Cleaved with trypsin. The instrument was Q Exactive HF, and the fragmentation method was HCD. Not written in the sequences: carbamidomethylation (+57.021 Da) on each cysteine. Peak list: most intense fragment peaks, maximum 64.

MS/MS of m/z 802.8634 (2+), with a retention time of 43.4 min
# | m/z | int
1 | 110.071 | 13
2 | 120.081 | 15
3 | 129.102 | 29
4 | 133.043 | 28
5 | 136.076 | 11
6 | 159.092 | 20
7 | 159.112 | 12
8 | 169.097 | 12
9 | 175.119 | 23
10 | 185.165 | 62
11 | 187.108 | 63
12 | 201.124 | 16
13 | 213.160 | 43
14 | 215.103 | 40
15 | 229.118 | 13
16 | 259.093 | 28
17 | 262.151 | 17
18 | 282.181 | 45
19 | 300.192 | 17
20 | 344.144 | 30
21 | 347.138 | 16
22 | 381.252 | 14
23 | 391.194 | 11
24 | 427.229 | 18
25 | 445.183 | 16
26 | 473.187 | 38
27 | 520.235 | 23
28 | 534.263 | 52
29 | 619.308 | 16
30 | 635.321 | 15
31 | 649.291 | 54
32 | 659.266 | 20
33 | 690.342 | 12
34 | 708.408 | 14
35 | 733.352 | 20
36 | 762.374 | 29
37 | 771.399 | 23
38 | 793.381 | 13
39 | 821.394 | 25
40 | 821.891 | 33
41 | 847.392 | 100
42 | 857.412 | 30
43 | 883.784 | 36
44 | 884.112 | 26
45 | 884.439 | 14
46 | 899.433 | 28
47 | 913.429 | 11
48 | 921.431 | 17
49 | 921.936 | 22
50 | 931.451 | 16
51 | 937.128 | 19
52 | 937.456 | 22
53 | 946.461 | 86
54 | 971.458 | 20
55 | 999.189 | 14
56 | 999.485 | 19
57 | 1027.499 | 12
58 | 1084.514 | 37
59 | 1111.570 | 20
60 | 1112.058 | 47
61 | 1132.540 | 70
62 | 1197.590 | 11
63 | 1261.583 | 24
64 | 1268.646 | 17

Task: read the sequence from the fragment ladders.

Precursor m/z = 802.8634, charge = 2+, neutral mass = 1603.712 Da.

y ladder (C-terminus first), start = water + proton (19.018):
y1 175.119: +156.101 = R
y2 262.151: +87.032 = S
y3 391.194: +129.043 = E
y4 520.235: +129.041 = E
y5 619.308: +99.073 = V
y6 733.352: +114.044 = N
y7 847.392: +114.040 = N
y8 946.461: +99.069 = V
y9 1132.540: +186.079 = W
y10 1261.583: +129.043 = E
Step from the final y ion to the whole peptide (MH+): 343.14 = an open gap

b series, read from the N-terminus, beginning at a proton (1.007):
b2 215.103: +214.096 = a gap, perhaps D + V
b3 344.144: +129.041 = E
b4 473.187: +129.043 = E
b5 659.266: +186.079 = W

Result: [214.096]EEWVNNVEESR, incomplete where a mass is shown.

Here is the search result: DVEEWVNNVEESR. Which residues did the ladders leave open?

214.096: DV, 214.095 by calculation
Peptide mass: 1603.711 Da (calculated).

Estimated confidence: 0.99
Assigned peaks: 175.12 (y1), 262.15 (y2), 391.19 (y3), 520.24 (y4), 619.31 (y5), 733.35 (y6), 847.39 (y7), 946.46 (y8), 1132.54 (y9), 1261.58 (y10), 215.10 (b2), 344.14 (b3), 473.19 (b4), 659.27 (b5), 187.11 (a2), 427.23 (internal-VNNV), 159.09 (Imm-W)